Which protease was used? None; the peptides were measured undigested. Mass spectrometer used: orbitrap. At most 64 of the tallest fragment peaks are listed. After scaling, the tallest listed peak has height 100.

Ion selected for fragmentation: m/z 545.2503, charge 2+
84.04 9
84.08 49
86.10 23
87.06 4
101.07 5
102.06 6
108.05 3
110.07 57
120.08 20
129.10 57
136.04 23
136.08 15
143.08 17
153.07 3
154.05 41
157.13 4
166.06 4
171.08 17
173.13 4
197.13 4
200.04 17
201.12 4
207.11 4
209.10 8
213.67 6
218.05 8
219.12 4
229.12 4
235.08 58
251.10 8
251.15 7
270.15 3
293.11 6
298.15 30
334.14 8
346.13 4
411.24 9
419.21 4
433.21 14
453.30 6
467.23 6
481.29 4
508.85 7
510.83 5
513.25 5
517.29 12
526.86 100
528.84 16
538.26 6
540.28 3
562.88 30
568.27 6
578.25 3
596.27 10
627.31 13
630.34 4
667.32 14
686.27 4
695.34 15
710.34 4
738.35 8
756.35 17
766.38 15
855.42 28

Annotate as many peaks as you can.
298.15 y3; 411.24 y4; 540.28 y5; 627.31 y6; 756.35 y7; 855.42 y8; 235.08 b2; 334.14 b3; 143.08 y2-H2O; 738.35 y7-H2O; 419.21 y8-H2O(2+); 171.08 b2-CH4SO; 270.15 b3-CH4SO; 513.25 precursor-CH4SO(2+); 467.23 internal SELH; 84.04 imm E-H2O; 86.10 imm L/I; 102.06 imm E; 110.07 imm H

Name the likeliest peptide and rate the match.
  SM(+15.99)VESELHAA (prob. 99%)

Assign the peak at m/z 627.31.
The ion observed at m/z 627.31 is y6. It represents the last 6 residues (SELHAA), charge 1+.

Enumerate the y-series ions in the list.
y3, y4, y5, y6, y7 and y8.